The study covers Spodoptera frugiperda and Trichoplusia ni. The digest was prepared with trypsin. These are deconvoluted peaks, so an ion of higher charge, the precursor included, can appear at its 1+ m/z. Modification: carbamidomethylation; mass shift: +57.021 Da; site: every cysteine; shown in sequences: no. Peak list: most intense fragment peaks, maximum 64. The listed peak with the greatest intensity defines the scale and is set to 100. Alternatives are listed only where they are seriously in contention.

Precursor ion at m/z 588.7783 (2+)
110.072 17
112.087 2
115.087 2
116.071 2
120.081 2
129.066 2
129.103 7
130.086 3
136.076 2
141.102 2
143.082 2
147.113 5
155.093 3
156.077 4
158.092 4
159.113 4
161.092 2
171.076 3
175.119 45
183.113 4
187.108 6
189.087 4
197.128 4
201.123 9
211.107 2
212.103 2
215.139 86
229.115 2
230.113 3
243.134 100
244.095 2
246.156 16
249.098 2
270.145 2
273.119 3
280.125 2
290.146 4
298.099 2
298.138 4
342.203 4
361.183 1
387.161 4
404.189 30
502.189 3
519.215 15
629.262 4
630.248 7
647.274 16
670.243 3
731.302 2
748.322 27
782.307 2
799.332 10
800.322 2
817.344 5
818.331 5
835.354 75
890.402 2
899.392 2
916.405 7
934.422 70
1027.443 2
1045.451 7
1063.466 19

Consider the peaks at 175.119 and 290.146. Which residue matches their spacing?
It works out to 115.027, which fits aspartate (D) (residue mass 115.027).

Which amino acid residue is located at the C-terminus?
R, arginine.

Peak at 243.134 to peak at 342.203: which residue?
Observed 99.069, residue mass 99.068, matched to valine (V).

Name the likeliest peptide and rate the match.
IEVSTQDNDR - 99%

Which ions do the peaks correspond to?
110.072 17 n/a
112.087 2 Imm-R-NH3
115.087 2 n/a
116.071 2 n/a
120.081 2 n/a
129.066 2 n/a
129.103 7 n/a
130.086 3 n/a
136.076 2 n/a
141.102 2 n/a
143.082 2 n/a
147.113 5 n/a
155.093 3 n/a
156.077 4 n/a
158.092 4 y1-NH3
159.113 4 internal VS-CO
161.092 2 internal ST-CO
171.076 3 internal ST-H2O
175.119 45 y1
183.113 4 n/a
187.108 6 internal VS
189.087 4 internal ST
197.128 4 n/a
201.123 9 n/a
211.107 2 n/a
212.103 2 internal TQ-H2O
215.139 86 a2
229.115 2 n/a
230.113 3 internal TQ
243.134 100 b2
244.095 2 internal QD
246.156 16 n/a
249.098 2 n/a
270.145 2 n/a
273.119 3 y2-NH3
280.125 2 n/a
290.146 4 y2
298.099 2 n/a
298.138 4 n/a
342.203 4 b3
361.183 1 n/a
387.161 4 y3-NH3
404.189 30 y3
502.189 3 y4-NH3
519.215 15 y4
629.262 4 y5-H2O
630.248 7 y5-NH3
647.274 16 y5
670.243 3 n/a
731.302 2 y6-NH3
748.322 27 y6
782.307 2 n/a
799.332 10 n/a
800.322 2 n/a
817.344 5 y7-H2O
818.331 5 y7-NH3
835.354 75 y7
890.402 2 n/a
899.392 2 n/a
916.405 7 y8-H2O
934.422 70 y8
1027.443 2 n/a
1045.451 7 y9-H2O
1063.466 19 y9

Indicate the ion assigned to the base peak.
The ion b2 accounts for m/z 243.134: the first 2 residues (IE), charge 1+.